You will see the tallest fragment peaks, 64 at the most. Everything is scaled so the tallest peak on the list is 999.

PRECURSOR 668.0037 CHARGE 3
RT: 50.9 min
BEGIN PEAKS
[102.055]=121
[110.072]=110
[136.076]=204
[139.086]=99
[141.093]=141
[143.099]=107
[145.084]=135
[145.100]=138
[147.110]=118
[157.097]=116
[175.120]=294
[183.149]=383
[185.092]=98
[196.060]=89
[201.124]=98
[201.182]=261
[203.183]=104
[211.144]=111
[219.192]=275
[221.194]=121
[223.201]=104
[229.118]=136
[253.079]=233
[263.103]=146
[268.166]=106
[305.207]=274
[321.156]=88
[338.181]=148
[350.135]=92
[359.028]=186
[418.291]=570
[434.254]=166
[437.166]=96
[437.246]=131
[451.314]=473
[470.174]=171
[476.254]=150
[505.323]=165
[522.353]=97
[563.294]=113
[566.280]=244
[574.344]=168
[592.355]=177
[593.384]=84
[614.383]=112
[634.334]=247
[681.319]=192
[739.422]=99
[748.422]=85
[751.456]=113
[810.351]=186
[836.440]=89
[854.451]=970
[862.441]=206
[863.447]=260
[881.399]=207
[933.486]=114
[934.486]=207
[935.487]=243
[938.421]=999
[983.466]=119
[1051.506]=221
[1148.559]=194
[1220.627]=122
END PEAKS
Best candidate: [iTRAQ8plex]-ISSFDPLGAEDEVYR (0.99)
Modifications: an iTRAQ 8-plex tag on the N-terminus
Calculated monoisotopic mass: 2000.9998 Da
Precursor error: -5.2 ppm
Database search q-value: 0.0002
Protein: VCBS repeat-containing protein (C7M84_000902, A0A423TV81)
Taxon: Penaeus vannamei
Measured neutral mass: 2000.989 Da
Specificity: one end was not made by the enzyme
Residues the ladder does not order: D11-E12
Ion assignments:
- 102.06: imm. E
- 136.08: imm. Y
- 175.12: y1
- 183.15: int PL-CO
- 201.12: int EV-CO
- 211.14: int PL
- 229.12: int EV
- 263.10: int FD
- 268.17: int PLG
- 321.16: y2-NH3
- 338.18: y2
- 350.14: int SFD
- 418.29: b1
- 437.17: int SSFD
- 437.25: y3
- 505.32: b2
- 566.28: y10-NH3(2+)
- 574.34: b3-H2O
- 592.36: b3
- 681.32: y5
- 739.42: b4
- 810.35: y6
- 836.44: b5-H2O
- 854.45: b5
- 881.40: y7
- 933.49: b6-H2O
- 938.42: y8
- 1051.51: y9
- 1148.56: y10

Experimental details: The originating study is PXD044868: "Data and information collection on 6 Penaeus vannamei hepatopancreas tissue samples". The sample was prepared from Penaeus vannamei. Experimental condition: material: hepatopancreas; treatment: white spot syndrome virus infection; time: 12 h post infection. Protease for the digest: trypsin. Run on Q Exactive HF.